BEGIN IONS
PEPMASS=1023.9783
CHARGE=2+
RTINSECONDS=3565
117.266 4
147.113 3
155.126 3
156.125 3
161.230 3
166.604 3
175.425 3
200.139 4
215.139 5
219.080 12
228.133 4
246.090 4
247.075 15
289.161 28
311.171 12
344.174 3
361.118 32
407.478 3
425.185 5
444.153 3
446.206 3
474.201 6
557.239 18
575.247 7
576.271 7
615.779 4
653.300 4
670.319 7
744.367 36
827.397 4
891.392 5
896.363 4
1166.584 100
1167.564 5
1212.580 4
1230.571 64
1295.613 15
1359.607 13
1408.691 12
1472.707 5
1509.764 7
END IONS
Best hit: DMNLTLEPEIM[Oxidation]PAATDNR (very high)
Modified residues: oxidation on M11 | Calculated monoisotopic mass: 2045.9398 Da | Matched intensity: 82% | Bonds covered: 10 of 17 | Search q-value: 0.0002 | Protein match: Aminoacylase-1 (ACY1, Q03154) | Protein positions: 333-350 | Taxon: Homo sapiens
Fragment annotation: y(11)-CH4SO (1166.584) | y(11) (1230.571) | y(7) (744.367) | b(3) (361.118) | y(2) (289.161) | b(5)-H2O (557.239) | b(2) (247.075) | y(12)-CH4SO (1295.613) | y(12) (1359.607) | a(2) (219.080) | y(5) (576.271) | b(6)-H2O (670.319) | b(5) (575.247) | b(4) (474.201) | internal-LT (215.139) | y(8) (891.392) | y(13) (1472.707) | y(8)-CH4SO (827.397) | internal-MN (246.090) | y(11)-H2O (1212.580) | internal-NL-CO (200.139) | internal-NL (228.133) | a(4) (446.206)

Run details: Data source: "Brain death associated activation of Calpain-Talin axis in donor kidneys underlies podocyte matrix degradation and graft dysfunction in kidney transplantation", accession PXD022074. Sample source (organism): Homo sapiens. Experimental condition: run type: fraction series; material: kidney cortex biopsy, pooled; fraction: gel slice 15. Cleaved with trypsin. Acquisition instrument: Q Exactive HF.